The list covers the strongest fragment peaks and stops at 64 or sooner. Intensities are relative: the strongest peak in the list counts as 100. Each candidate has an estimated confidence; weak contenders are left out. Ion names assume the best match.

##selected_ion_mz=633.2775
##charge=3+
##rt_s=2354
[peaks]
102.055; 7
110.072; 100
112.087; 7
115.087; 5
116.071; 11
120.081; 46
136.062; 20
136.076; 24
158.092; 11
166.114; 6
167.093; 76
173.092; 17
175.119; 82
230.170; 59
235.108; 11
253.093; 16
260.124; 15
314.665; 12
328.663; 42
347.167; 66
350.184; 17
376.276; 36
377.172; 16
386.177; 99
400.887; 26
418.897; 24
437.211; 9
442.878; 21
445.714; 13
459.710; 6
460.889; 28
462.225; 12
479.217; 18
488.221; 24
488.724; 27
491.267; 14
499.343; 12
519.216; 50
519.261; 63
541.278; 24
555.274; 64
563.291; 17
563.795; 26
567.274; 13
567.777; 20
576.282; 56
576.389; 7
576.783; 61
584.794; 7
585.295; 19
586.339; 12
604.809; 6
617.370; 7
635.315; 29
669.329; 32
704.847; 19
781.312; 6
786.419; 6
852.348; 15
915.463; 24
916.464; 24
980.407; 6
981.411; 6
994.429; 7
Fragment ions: none made
Best match: unidentified
Observed mass: 1896.811 Da

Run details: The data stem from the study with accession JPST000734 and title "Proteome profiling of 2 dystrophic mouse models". The material is from Mus musculus. Sample conditions: strain: C57BL/6 background; material: tibialis anterior muscle; health: mixed: healthy and Duchenne muscular dystrophy models; time: 16 weeks of age; multiplexed genotypes: wild type, mdx, mdx52 (3 mice each); fraction: IEF fraction 12. Enzyme used for proteolysis: trypsin. The instrument was Q Exactive, and the fragmentation method was HCD.